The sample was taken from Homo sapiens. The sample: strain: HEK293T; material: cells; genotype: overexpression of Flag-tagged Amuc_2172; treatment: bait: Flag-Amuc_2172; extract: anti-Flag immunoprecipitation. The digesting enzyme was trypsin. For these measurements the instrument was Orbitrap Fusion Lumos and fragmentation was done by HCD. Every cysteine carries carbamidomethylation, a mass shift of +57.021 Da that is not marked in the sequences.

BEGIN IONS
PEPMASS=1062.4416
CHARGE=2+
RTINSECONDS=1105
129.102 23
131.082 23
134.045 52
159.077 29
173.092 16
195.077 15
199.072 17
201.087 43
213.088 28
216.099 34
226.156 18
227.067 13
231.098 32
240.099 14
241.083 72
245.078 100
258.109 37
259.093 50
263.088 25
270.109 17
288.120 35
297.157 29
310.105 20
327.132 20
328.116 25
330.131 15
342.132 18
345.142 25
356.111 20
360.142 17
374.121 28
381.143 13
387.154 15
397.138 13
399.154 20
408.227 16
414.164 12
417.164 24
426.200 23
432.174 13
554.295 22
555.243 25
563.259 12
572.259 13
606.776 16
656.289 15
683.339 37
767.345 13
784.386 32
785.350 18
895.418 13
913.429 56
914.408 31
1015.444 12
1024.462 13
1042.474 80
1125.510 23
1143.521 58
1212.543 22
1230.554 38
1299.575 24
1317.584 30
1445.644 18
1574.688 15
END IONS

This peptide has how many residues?
A total of 19 residues.

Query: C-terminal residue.
That is aspartate (D).

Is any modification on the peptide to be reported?
No reportable modification.

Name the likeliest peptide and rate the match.
KPAQEETEETSSQESAEED
Conf.: confident, 99%

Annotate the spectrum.
int(SA-CO) 131.08
y1 134.05
int(SA) 159.08
int(AE-CO) 173.09
int(AE) 201.09
int(ET-H2O) 213.09
int(SQ) 216.10
b2 226.16
int(ET) 231.10
int(QE-H2O) 240.10
int(EE-H2O) 241.08
y2-H2O 245.08
int(QE) 258.11
int(EE) 259.09
y2 263.09
int(ESA-H2O) 270.11
int(ESA) 288.12
int(PAQ) 297.16
int(SQE-H2O) 327.13
int(AEE) 330.13
int(EET-H2O) 342.13
int(SQE) 345.14
int(EET) 360.14
y3-H2O 374.12
int(QEE) 387.15
b4-NH3 408.23
int(ESAE) 417.16
int(PAQE) 426.20
int(SSQE) 432.17
b5 554.30
int(PAQEE) 555.24
b10-H2O^2 563.26
b10^2 572.26
b11-H2O^2 606.78
int(PAQEET) 656.29
b6 683.34
b7 784.39
b8-H2O 895.42
b8 913.43
b9-H2O 1024.46
b9 1042.47
b10-H2O 1125.51
b10 1143.52
b11-H2O 1212.54
b11 1230.55
b12-H2O 1299.58
b12 1317.58
b13 1445.64
b14 1574.69

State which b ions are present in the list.
b2, b5, b6, b7, b8, b9, b10, b11, b12, b13 and b14.

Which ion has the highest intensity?
m/z 245.078 is y2-H2O: the last 2 residues (ED), charge 1+ after loss of water.

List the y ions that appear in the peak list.
y1 and y2.